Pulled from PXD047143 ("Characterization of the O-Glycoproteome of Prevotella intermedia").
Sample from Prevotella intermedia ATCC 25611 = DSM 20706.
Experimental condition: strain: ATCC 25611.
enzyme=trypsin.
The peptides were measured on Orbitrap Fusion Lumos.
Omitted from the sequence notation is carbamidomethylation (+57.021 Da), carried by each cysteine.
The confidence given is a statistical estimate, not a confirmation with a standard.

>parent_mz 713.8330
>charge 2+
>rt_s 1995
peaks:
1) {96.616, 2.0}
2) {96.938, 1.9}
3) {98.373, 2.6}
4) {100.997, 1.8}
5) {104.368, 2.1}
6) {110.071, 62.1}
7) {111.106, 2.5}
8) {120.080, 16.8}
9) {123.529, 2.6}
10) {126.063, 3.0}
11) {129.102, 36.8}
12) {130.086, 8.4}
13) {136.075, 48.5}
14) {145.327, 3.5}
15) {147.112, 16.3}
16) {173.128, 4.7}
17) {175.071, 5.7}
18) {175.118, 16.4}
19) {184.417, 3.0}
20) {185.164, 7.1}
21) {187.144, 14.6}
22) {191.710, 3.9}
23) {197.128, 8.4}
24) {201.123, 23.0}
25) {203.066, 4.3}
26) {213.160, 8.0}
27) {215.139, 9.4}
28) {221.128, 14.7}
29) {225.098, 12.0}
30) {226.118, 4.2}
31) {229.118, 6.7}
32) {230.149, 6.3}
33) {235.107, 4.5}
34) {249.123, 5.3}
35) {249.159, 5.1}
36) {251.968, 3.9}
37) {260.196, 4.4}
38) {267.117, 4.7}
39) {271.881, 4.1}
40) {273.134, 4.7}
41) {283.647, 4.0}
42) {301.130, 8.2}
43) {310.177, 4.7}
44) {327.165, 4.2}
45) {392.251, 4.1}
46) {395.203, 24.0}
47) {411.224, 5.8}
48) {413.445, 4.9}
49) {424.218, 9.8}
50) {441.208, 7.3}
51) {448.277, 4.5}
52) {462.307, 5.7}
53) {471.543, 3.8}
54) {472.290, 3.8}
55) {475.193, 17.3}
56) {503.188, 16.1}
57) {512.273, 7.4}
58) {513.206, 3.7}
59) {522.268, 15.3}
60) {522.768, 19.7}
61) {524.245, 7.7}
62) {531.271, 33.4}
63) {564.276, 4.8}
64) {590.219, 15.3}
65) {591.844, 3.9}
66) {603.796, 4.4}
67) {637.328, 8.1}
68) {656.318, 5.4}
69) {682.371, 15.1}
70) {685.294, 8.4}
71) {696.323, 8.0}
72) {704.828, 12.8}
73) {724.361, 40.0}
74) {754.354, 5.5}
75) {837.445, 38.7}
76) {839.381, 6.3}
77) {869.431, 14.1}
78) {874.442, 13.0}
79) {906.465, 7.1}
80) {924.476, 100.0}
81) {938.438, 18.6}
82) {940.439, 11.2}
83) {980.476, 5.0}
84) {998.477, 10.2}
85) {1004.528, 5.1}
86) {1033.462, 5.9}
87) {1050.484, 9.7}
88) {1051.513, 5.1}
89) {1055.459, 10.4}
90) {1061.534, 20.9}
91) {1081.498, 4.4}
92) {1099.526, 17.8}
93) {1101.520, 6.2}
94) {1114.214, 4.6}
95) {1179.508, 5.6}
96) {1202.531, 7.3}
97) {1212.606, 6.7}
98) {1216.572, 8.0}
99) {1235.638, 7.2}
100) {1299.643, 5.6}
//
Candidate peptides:
1. DSYHSLSIEGYR (prob. 0.99)
Mods: none | Mass error: -0.7 ppm | Share of listed intensity explained: 53% | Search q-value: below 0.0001 | Precursor neutral mass: 1425.651 Da | Order not fixed by the main ion series: G10-Y11
Peaks accounted for:
y1	175.12
y3	395.20
y4	524.25
y5	637.33
y6	724.36
y7	837.45
y8	924.48
y9	1061.53
y9 2+	531.27
y11 2+	656.32
b2	203.07
b4	503.19
b5	590.22
y8-H2O	906.47
y9-H2O 2+	522.27
y10-H2O 2+	603.80
b6-H2O	685.29
a2	175.07
a4	475.19
p-H2O 2+	704.83
internal SL-CO	173.13
internal SL	201.12
internal HS	225.10
internal YH-CO	273.13
internal YH	301.13
immonium H	110.07
immonium Y	136.08
y9-H2O 2+ isotope	522.77
Further peaks fit a co-eluting peptide: LTITESGNVTTYK (2+, m/z 713.87): y1 147.11, b2 215.14, y2 310.18, y3 411.22, y4 512.27, y8 869.43, y9 998.48, y10 1099.53, y11 1212.61